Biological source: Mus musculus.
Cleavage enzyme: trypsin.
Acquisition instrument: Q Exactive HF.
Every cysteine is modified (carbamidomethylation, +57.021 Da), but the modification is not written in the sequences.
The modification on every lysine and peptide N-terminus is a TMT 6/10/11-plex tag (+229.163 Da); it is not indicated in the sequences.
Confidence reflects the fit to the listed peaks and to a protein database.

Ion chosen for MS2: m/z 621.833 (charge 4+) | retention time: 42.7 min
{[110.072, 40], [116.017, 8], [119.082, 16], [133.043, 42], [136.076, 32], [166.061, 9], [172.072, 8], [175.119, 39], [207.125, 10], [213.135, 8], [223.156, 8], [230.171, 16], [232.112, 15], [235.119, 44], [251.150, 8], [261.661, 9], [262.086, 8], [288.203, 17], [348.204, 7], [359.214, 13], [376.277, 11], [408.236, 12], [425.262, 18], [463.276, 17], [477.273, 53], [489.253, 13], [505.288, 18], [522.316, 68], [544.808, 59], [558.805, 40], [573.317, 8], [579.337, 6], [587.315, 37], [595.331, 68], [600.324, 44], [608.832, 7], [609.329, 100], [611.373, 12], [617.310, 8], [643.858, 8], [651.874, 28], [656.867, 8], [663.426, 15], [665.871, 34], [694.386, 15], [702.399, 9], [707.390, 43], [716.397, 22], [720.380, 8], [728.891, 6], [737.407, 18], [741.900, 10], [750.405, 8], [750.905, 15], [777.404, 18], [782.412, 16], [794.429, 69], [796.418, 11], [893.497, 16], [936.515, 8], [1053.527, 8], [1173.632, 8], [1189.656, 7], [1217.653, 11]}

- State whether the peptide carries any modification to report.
  No reportable modification.

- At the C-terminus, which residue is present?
  Residue: arginine (R).

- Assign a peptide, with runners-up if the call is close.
  EIRPGGNYTITCVGNTPHLR, very strong, 99%

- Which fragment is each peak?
  175.119 [y1] | 288.203 [y2] | 425.262 [y3] | 213.135 [y3++] | 522.316 [y4] | 261.661 [y4++] | 737.407 [y6] | 794.429 [y7] | 893.497 [y8] | 1053.527 [y9] | 359.214 [b1] | 477.273 [b7++] | 558.805 [b8++] | 1217.653 [b9] | 609.329 [b9++] | 665.871 [b10++] | 716.397 [b11++] | 796.418 [b12++] | 408.236 [y3-NH3] | 505.288 [y4-NH3] | 720.380 [y6-NH3] | 777.404 [y7-NH3] | 611.373 [b3-NH3] | 936.515 [b7-NH3] | 600.324 [b9-H2O++] | 656.867 [b10-H2O++] | 707.390 [b11-H2O++] | 1189.656 [a9] | 172.072 [internal GN] | 207.125 [internal PH-CO] | 223.156 [internal HL-CO] | 235.119 [internal PH] | 251.150 [internal HL] | 262.086 [internal TC] | 348.204 [internal PHL] | 110.072 [immonium H] | 133.043 [immonium C(cam)] | 136.076 [immonium Y] | 230.171 [intact tag]

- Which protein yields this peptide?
  Titin (Ttn, A2ASS6), residues 7198 to 7217.

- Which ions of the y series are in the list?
  y1, y2, y3, y4, y6, y7, y8 and y9.

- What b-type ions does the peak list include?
  b1, b7, b8, b9, b10, b11 and b12.